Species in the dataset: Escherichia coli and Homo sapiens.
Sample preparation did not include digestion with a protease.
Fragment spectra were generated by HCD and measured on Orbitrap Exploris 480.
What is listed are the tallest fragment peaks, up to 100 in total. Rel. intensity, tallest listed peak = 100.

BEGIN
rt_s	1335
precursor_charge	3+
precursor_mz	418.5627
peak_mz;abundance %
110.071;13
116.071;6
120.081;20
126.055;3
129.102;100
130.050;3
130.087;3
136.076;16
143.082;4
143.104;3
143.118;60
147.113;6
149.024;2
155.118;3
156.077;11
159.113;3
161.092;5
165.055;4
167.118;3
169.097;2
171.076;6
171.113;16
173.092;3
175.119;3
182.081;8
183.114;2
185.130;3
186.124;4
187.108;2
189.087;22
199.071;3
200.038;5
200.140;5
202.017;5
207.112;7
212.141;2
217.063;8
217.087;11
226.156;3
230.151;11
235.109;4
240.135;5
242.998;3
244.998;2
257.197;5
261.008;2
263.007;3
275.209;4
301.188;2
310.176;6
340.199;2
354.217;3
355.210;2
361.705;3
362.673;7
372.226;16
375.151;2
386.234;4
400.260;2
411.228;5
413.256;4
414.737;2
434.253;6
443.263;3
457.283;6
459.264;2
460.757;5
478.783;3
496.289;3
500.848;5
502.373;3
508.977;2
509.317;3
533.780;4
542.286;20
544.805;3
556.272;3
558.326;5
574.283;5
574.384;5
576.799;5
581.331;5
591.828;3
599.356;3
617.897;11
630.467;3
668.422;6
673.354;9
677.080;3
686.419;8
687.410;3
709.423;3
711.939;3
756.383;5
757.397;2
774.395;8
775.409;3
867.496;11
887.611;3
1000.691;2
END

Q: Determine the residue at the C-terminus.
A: Tyrosine, Y.

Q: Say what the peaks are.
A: 182.08 = y1 +Y; 310.18 = y2 +K; 411.23 = y3 +T; 581.33 = y5 +AV; 709.42 = y6 +K; 355.21 = y6++; 867.50 = y8 +GT; 434.25 = y8++; 542.29 = y10++ +SE; 591.83 = y11++ +V; 171.11 = b2 +AV; 673.35 = b7; 533.78 = y10-NH3++; 240.14 = b3-H2O; 143.12 = a2; 230.15 = a3; 375.15 = SEGT internal; 136.08 = immonium Y

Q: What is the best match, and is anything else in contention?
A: AVSEGTKAVTKY (confidence 99%)
Apparently also in the isolation window: KATAAGVKQTESTSFLEKKVKKK, charge 6, m/z 418.75; its peaks: 147.11 = y1; 200.14 = b2; 275.21 = y2; 301.19 = b3; 372.23 = b4; 443.26 = b5; 502.37 = y4; 599.36 = b7; 630.47 = y5; 887.61 = y7; 1000.69 = y8